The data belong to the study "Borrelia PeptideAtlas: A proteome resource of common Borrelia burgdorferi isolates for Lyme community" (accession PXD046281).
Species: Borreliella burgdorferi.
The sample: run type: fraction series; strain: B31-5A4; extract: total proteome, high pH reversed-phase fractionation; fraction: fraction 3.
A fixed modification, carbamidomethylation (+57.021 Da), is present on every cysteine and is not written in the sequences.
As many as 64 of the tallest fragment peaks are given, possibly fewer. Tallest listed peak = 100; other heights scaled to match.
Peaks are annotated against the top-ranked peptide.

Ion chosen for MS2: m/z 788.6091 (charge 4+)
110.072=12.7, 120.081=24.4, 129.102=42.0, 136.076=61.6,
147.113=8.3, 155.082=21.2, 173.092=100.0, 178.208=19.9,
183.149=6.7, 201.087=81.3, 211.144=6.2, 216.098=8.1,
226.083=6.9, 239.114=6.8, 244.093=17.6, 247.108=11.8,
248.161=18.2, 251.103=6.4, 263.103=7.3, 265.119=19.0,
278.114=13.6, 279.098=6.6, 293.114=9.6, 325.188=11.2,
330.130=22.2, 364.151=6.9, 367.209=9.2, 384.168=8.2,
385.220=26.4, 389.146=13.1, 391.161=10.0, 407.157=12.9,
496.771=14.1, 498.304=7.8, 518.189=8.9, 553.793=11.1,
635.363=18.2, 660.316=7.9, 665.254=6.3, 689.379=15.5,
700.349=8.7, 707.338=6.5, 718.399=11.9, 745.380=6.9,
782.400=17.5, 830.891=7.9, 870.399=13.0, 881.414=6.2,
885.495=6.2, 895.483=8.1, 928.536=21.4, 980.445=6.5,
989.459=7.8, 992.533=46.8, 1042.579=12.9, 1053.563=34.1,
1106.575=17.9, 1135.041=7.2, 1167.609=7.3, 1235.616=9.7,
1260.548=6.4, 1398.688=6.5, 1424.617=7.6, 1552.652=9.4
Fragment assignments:
147.113 → y(1)
248.161 → y(2)
385.220 → y(3)
498.304 → y(4)
635.363 → y(5)
782.400 → y(6)
895.483 → y(7)
992.533 → y(8)
496.771 → y(8)(2+)
1106.575 → y(9)
553.793 → y(9)(2+)
1235.616 → y(10)
1398.688 → y(11)
830.891 → y(13)(2+)
881.414 → y(14)(2+)
989.459 → y(16)(2+)
1135.041 → y(18)(2+)
201.087 → b(2)
330.130 → b(3)
129.102 → y(1)-18
367.209 → y(3)-18
718.399 → y(6)-64
928.536 → y(8)-64
1042.579 → y(9)-64
980.445 → y(16)-18(2+)
173.092 → a(2)
183.149 → internal PL-28
211.144 → internal PL
216.098 → internal NE-28
226.083 → internal NE-18
239.114 → internal HT
244.093 → internal NE
251.103 → internal DY-28
263.103 → internal FD
265.119 → internal EY-28
278.114 → internal YN
279.098 → internal DY
293.114 → internal EY
325.188 → internal NPL
364.151 → internal TFD
389.146 → internal EYN-18
391.161 → internal NEF
407.157 → internal EYN
745.380 → internal PLM(+15.99)HIH
110.072 → H immonium
120.081 → F immonium
136.076 → Y immonium
Hits:
- AEEYNEFYKN(+0.98)TTFDYENPLM(+15.99)HIHTK [leaning, 65%]
- AEEYNEFYKNTTFDYENPLM(+15.99)HIHTK with an M+1 precursor [doubtful, 30%]
Either deamidation, or the instrument picked a heavier isotope.